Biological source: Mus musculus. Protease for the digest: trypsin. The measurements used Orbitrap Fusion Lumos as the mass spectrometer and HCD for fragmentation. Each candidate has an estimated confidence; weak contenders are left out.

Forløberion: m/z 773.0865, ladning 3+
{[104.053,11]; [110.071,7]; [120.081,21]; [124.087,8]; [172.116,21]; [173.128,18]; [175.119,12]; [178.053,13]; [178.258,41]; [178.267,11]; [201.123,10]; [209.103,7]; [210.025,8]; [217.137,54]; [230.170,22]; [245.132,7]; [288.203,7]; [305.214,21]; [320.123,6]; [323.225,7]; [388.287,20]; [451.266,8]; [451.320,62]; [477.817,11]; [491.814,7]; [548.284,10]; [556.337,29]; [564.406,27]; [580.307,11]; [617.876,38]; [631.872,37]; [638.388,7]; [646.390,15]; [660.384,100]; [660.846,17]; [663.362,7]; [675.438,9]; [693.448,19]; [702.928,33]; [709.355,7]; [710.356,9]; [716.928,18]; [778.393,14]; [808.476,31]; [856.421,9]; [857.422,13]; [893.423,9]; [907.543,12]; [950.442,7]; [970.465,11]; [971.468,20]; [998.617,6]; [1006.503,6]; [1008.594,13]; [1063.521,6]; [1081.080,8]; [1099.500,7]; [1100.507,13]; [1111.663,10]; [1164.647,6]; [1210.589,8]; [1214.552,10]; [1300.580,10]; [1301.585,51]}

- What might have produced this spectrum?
  IDDDK[+304.2071]DGFVTVDELK[+304.2071]
ID confidence: 0.99

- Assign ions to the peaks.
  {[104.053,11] unknown; [110.071,7] unknown; [120.081,21] imm(F); [124.087,8] unknown; [172.116,21] unknown; [173.128,18] unknown; [175.119,12] unknown; [178.053,13] unknown; [178.258,41] unknown; [178.267,11] unknown; [201.123,10] a2; [209.103,7] unknown; [210.025,8] unknown; [217.137,54] unknown; [230.170,22] unknown; [245.132,7] unknown; [288.203,7] unknown; [305.214,21] intact tag; [320.123,6] DGF internal; [323.225,7] unknown; [388.287,20] unknown; [451.266,8] unknown; [451.320,62] y1; [477.817,11] unknown; [491.814,7] unknown; [548.284,10] unknown; [556.337,29] unknown; [564.406,27] y2; [580.307,11] unknown; [617.876,38] unknown; [631.872,37] unknown; [638.388,7] unknown; [646.390,15] unknown; [660.384,100] unknown; [660.846,17] unknown; [663.362,7] DDK[+304.2071] internal; [675.438,9] y3-H2O; [693.448,19] y3; [702.928,33] unknown; [709.355,7] unknown; [710.356,9] unknown; [716.928,18] unknown; [778.393,14] DDDK[+304.2071] internal; [808.476,31] y4; [856.421,9] unknown; [857.422,13] unknown; [893.423,9] unknown; [907.543,12] y5; [950.442,7] unknown; [970.465,11] unknown; [971.468,20] unknown; [998.617,6] unknown; [1006.503,6] b6; [1008.594,13] y6; [1063.521,6] b7; [1081.080,8] unknown; [1099.500,7] unknown; [1100.507,13] unknown; [1111.663,10] unknown; [1164.647,6] unknown; [1210.589,8] b8; [1214.552,10] unknown; [1300.580,10] unknown; [1301.585,51] unknown}

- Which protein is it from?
  Calumenin (Calu, O35887), residues 80 to 94.

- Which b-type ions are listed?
  b6, b7 and b8.

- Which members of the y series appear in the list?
  y1, y2, y3, y4, y5 and y6.

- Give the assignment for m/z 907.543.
  You are looking at y5 at m/z 907.543, which corresponds to the last 5 residues (VDELK), charge 1+.